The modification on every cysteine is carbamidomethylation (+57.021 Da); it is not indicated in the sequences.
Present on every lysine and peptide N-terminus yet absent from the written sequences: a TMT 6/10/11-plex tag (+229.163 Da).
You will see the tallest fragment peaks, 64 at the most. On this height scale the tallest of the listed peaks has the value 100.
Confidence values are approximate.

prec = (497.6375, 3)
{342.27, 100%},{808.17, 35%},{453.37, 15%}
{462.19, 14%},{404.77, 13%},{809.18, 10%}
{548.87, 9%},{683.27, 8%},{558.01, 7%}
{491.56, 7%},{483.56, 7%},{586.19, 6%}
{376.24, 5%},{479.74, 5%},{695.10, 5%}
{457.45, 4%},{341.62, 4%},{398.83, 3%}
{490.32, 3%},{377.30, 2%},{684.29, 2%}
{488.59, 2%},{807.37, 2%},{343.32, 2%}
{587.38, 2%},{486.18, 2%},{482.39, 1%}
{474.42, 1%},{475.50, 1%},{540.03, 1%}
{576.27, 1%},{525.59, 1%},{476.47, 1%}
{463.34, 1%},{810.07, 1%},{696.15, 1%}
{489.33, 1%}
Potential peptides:
1. YSSQLPPLK | secure, 99%
Mods: only the fixed ones; Calculated mass: 1489.8910 Da; Precursor error: -0.2 ppm; Bond coverage: 4 of 8; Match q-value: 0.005; Protein's organism: Mus musculus; Precursor neutral mass: 1489.891 Da
Peak labels: y1 at 376.24; y3 at 586.19; y4 at 683.27; y4++ at 342.27; y5++ at 398.83; b4 at 695.10; b5 at 808.17; b5++ at 404.77; b6++ at 453.37; b2-H2O at 462.19; precursor-H2O+++ at 491.56; b2-H2O isotope at 463.34; y3 isotope at 587.38; y4 isotope at 684.29; b4 isotope at 696.15; b5 isotope at 809.18

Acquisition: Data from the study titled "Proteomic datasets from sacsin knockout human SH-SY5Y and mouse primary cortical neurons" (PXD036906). Derived from Mus musculus. Proteolysis was carried out with trypsin. Fragmented using CID. Fragment m/z values are accurate only to about 0.5.